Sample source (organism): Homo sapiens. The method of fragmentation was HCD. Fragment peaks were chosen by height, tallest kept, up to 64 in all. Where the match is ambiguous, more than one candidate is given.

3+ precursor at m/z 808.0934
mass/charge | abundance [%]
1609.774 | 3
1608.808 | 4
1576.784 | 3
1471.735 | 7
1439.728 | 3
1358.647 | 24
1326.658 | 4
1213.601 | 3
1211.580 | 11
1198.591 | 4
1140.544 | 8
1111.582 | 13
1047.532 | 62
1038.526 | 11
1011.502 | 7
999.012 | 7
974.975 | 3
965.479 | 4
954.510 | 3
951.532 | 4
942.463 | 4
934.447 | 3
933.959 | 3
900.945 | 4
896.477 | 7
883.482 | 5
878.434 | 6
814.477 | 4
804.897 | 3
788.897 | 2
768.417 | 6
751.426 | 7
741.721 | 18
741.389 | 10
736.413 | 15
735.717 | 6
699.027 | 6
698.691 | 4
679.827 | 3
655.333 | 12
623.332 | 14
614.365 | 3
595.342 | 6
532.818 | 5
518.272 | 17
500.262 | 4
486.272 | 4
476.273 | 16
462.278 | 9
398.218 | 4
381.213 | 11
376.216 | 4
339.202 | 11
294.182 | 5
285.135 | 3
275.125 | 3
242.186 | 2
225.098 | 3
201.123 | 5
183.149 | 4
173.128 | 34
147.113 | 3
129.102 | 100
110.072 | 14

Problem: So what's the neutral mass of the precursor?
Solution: 2421.258 Da, obtained as 3 × (m/z − 1.00728).

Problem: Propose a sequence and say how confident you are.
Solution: SIKPLQFHIFAEDQLHHSFK (confidence 99%)

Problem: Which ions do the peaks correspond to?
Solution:
| m/z | ion |
|---|---|
| 147.113 | y1 |
| 294.182 | y2 |
| 381.213 | y3 |
| 518.272 | y4 |
| 655.333 | y5 |
| 768.417 | y6 |
| 896.477 | y7 |
| 1011.502 | y8 |
| 1140.544 | y9 |
| 1211.580 | y10 |
| 1358.647 | y11 |
| 679.827 | y11²⁺ |
| 1471.735 | y12 |
| 1608.808 | y13 |
| 804.897 | y13²⁺ |
| 878.434 | y14²⁺ |
| 942.463 | y15²⁺ |
| 999.012 | y16²⁺ |
| 1047.532 | y17²⁺ |
| 698.691 | y17³⁺ |
| 1111.582 | y18²⁺ |
| 741.389 | y18³⁺ |
| 201.123 | b2 |
| 814.477 | b7 |
| 951.532 | b8 |
| 476.273 | b8²⁺ |
| 532.818 | b9²⁺ |
| 129.102 | y1-H2O |
| 500.262 | y4-H2O |
| 933.959 | y15-NH3²⁺ |
| 1038.526 | y17-H2O²⁺ |
| 173.128 | a2 |
| 225.098 | int. HS |
| 242.186 | int. IK |
| 275.125 | int. HH |
| 285.135 | int. FH |
| 339.202 | int. PLQ |
| 398.218 | int. FHI |
| 486.272 | int. PLQF |
| 623.332 | int. PLQFH |
| 736.413 | int. PLQFHI |
| 110.072 | imm. H |
| 699.027 | y17³⁺+i |
| 741.721 | y18³⁺+i |